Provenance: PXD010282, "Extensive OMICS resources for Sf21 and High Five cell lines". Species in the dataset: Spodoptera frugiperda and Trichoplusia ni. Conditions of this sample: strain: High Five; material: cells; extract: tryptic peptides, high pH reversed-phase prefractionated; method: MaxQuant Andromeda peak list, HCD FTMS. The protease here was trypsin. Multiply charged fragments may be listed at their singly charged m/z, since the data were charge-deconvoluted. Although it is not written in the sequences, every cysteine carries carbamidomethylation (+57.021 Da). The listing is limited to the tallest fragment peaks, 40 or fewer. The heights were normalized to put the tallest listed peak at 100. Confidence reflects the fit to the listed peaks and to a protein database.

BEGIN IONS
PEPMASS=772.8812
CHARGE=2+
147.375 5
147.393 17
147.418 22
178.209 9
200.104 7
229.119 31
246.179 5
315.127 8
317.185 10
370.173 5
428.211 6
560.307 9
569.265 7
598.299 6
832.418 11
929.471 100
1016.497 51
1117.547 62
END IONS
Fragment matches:
* 246.179 = y2 +VK
* 560.307 = y5 +AQD
* 832.418 = y8 +SNA
* 929.471 = y9 +P
* 1016.497 = y10 +S
* 1117.547 = y11 +T
* 229.119 = b2 +ID
* 428.211 = b4 +AQ
* 200.104 = internal-AQ
* 370.173 = internal-PSNA
* 569.265 = internal-PSNAAQ
Leading candidate: IDAQTSPSNAAQDVK
Conf.: very high, 99%
Formula: C63H105N19O26
Calculated mass: 1543.7478 Da
Precursor error: +0.0 ppm
Backbone bonds with an ion: 7 of 14
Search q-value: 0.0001
Organism: Trichoplusia ni
Stretches of unproven order: I1-D2, A3-Q4, S8-A10, A11-D13, V14-K15